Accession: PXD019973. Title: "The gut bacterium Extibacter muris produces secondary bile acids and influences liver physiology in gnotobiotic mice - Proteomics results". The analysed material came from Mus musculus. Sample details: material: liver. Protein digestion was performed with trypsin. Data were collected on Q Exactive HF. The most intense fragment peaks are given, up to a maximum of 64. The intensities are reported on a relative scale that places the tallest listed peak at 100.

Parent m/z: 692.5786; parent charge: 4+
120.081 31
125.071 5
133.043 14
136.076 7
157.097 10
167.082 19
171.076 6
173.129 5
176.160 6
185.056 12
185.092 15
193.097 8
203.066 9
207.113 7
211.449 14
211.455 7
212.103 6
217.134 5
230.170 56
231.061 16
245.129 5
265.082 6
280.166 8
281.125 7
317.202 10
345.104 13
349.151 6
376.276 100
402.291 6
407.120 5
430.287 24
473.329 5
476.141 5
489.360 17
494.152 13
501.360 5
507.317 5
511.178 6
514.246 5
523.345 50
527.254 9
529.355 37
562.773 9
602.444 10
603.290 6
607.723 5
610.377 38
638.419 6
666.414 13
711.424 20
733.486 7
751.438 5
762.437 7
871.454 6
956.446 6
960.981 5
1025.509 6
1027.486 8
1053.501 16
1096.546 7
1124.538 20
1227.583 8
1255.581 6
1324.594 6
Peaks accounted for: y1 +K[TMT6plex] (376.276), y2 +F (523.345), y3 +S (610.377), y4 +T (711.424), y5 +C[Carbamidomethyl] (871.454), b2 +DD (231.061), b3 +N (345.104), b5-18 (511.178), a2 (203.066), F immonium (120.081), C(cam) immonium (133.043), cleaved tag (230.170)
Plausible peptides:
#1 DDNPSLPPFERPEAEAMC[Carbamidomethyl]TSFK[TMT6plex] (0.90)
PTMs: carbamidomethylation on C18 and a TMT 6/10/11-plex tag on K22; Theoretical neutral mass: 2766.2832 Da; Mass error: +0.8 ppm; Matched intensity: 43%; Cleavages seen: 7 of 21; Species: Mus musculus; Residues whose order the peaks leave open: P4-M17